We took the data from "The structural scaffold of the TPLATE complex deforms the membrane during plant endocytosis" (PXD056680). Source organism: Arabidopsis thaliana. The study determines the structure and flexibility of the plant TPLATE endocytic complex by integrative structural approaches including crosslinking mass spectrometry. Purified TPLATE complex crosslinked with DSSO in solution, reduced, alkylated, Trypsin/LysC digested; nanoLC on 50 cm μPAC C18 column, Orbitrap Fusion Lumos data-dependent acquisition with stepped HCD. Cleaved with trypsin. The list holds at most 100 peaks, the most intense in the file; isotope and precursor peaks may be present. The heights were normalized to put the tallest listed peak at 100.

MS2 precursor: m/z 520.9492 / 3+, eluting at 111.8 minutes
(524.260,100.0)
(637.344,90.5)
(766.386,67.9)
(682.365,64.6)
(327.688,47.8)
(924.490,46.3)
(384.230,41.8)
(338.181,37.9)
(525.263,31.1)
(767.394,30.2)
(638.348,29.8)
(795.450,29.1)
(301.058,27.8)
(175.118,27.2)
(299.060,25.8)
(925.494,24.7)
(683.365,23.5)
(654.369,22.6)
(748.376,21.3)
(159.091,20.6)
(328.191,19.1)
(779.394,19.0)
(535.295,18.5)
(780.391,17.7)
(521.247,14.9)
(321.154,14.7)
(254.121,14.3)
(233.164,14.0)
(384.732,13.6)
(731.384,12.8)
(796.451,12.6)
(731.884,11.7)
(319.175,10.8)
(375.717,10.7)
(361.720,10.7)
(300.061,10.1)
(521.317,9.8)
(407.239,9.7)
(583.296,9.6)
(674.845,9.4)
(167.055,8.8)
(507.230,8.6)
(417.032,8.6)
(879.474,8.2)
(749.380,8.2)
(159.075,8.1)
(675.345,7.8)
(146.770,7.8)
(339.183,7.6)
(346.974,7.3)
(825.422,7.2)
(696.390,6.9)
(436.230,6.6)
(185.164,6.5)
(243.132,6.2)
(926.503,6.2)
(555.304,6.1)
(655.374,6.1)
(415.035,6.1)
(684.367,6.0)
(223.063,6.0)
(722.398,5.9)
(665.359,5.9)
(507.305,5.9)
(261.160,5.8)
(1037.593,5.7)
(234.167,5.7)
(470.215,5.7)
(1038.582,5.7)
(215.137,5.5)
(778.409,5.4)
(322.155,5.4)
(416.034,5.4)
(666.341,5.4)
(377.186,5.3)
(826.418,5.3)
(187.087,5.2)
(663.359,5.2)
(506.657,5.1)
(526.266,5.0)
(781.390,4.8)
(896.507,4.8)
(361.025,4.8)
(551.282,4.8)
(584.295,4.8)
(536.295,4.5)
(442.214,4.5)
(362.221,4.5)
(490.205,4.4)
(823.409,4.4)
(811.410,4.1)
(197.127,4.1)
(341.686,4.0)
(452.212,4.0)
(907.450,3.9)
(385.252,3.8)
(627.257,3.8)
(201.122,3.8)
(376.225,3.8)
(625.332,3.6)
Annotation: 159.091 imm(W); 175.118 y1; 185.164 a2; 215.137 int. LE-CO; 233.164 int. FL-CO; 234.167 int. FL-CO isotope; 243.132 int. LE; 254.121 y3-NH3^2+; 261.160 int. FL; 319.175 y4^2+; 321.154 y2-NH3; 322.155 y2-NH3 isotope; 338.181 y2; 339.183 y2 isotope; 341.686 b5^2+; 407.239 b3; 436.230 int. IH(+57.02)Q; 470.215 int. H(+57.02)QF; 507.230 y3-NH3; 507.305 a4; 524.260 y3; 525.263 y3 isotope; 526.266 y3 2nd isotope; 535.295 b4; 536.295 b4 isotope; 583.296 int. IH(+57.02)QF; 584.295 int. IH(+57.02)QF isotope; 637.344 y4; 638.348 y4 isotope; 654.369 a5; 655.374 a5 isotope; 674.845 y9^2+; 675.345 y9^2+ isotope; 682.365 b5; 683.365 b5 isotope; 684.367 b5 2nd isotope; 731.384 y10^2+; 731.884 y10^2+ isotope; 748.376 y5-H2O; 749.380 y5-H2O isotope; 766.386 y5; 767.394 y5 isotope; 795.450 b6; 796.451 b6 isotope; 879.474 y6; 924.490 b7; 925.494 b7 isotope; 926.503 b7 2nd isotope
Candidate peptides:
#1 VIH(+57.02)QFLELWYR	fairly high
PTMs: carbamidomethylation on H3 | Chemical formula: C76H109N19O17 | Precursor mass error: +0.6 ppm | Explained intensity: 66% | Bonds covered: 10 of 10 | Protein match: Transcription initiation factor TFIID subunit 9 (TAF9, Q9SYH2) | Taxon: Arabidopsis thaliana | Observed mass: 1559.826 Da | Order not fixed by the main ion series: none